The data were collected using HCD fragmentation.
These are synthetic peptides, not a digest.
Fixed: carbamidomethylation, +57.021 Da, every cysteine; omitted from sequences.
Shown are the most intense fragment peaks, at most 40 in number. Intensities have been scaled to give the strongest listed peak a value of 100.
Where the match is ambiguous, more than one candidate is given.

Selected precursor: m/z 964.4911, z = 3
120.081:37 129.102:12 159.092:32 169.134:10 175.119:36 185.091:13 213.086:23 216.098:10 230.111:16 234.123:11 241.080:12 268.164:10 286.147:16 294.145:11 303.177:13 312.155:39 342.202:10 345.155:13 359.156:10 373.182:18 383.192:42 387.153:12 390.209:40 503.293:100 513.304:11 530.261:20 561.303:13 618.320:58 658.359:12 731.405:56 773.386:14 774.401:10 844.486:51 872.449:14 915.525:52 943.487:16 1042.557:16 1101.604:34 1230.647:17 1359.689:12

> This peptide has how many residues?
Its length is 25 residues.

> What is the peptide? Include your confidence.
DPVAFKDVAVNFTQEEWALLDISQR - confident, 99%

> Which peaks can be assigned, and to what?
y4: 503.293
y5: 618.320
y6: 731.405
y8: 915.525
y7: 844.486
b4: 383.192
y3: 390.209
b3: 312.155
imm F: 120.081
y1: 175.119
y9: 1101.604
imm W: 159.092
b2: 213.086
b5: 530.261
y3-NH3: 373.182
y10: 1230.647
int TQ: 230.111
b9: 943.487
b10: 1042.557
b7: 773.386
b8: 872.449
y2: 303.177
a2: 185.091
y11: 1359.689
int QEE: 387.153
b6: 658.359
b3-H2O: 294.145
int SQ: 216.098
int LLD: 342.202
int PVA: 268.164
int TQE: 359.156

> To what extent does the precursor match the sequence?
Since the calculated m/z is 964.4907, the error works out to +0.5 ppm.